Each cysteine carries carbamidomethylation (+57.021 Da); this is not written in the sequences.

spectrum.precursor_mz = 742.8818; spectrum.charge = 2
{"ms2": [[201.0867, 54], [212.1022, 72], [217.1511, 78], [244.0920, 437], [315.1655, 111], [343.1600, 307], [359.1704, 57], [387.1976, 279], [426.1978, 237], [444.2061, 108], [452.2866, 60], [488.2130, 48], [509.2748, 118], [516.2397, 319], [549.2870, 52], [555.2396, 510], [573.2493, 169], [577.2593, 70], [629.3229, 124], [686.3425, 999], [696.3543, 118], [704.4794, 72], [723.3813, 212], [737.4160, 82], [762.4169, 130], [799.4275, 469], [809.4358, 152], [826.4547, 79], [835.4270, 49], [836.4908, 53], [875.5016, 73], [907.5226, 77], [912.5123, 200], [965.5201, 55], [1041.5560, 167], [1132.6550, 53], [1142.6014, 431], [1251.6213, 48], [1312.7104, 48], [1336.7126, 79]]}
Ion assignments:
ion	m/z
y3 +PDR	387.20
y4 +E	516.24
y5 +I	629.32
y8 +ILG	912.51
y9 +E	1041.56
y10 +T	1142.60
y12 +AV	1312.71
b2 +[Carbamyl]-EA	244.09
b3 +V	343.16
b4 +T	444.21
b5 +E	573.25
b4-H2O	426.20
b5-H2O	555.24
a3	315.17
Top hit: [Carbamyl]-EAVTEILGIEPDR
Estimated probability: 0.99
Theoretical neutral mass: 1483.7518 Da
Cleavages seen: 8 of 12
Protein: Translin (TSN, Q15631)
Residues: 117-129
Taxon: Homo sapiens
Neutral mass: 1483.749 Da
Order not shown by the fragments: I6-G8, P11-R13

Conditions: The sample under study is from Homo sapiens. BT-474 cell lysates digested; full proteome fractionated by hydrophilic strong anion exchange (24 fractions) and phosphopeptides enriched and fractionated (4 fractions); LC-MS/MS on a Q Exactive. Conditions of this sample: strain: BT-474; material: cultured breast cancer cells; extract: full proteome, hydrophilic strong anion exchange fractionation; fraction: 16. Peptides were generated by digestion with trypsin. Fragmentation technique: HCD.